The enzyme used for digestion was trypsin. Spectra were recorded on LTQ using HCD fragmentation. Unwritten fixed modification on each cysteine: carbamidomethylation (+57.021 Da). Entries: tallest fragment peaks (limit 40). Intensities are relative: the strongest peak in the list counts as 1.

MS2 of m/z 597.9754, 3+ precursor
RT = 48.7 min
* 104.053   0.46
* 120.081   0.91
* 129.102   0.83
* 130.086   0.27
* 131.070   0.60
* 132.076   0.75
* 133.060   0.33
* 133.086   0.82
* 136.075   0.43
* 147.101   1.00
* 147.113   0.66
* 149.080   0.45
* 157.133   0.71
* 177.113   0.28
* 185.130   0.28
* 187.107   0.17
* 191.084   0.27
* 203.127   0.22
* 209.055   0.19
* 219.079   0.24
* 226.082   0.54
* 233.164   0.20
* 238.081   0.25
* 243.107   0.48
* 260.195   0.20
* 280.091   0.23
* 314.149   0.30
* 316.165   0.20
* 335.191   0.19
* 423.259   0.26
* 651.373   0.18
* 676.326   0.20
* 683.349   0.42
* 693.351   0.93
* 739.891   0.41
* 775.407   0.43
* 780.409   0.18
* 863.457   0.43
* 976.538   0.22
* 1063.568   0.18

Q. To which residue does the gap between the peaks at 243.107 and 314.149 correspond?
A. Subtraction gives 71.042, which matches the residue mass of alanine (A) (71.037).

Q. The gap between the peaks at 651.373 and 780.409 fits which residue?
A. The separation is 129.036, consistent with glutamate (E) at residue mass 129.043.

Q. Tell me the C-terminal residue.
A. Lysine, K.

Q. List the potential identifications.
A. NQAINDLDKELDYLK (99%)

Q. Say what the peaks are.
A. 129.102 y1-H2O, 147.113 y1, 226.082 b2-NH3, 243.107 b2, 775.407 y13++, 136.075 imm(Y), 683.349 y11++, 739.891 y12++, 314.149 b3, 130.086 y1-NH3, 423.259 y3, 260.195 y2, 676.326 b12-H2O++, 651.373 y5, 780.409 y6

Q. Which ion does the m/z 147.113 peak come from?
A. The ion y1 accounts for m/z 147.113: the last residue (K), charge 1+.

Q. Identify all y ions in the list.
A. y1, y2, y3, y5, y6, y11, y12 and y13.

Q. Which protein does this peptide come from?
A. DNA-directed RNA polymerases II, IV and V subunit 11 (NRPB11, Q38859), residues 88 to 102.

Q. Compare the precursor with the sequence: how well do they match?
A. With a calculated m/z of 597.9756, the error comes to -0.4 ppm.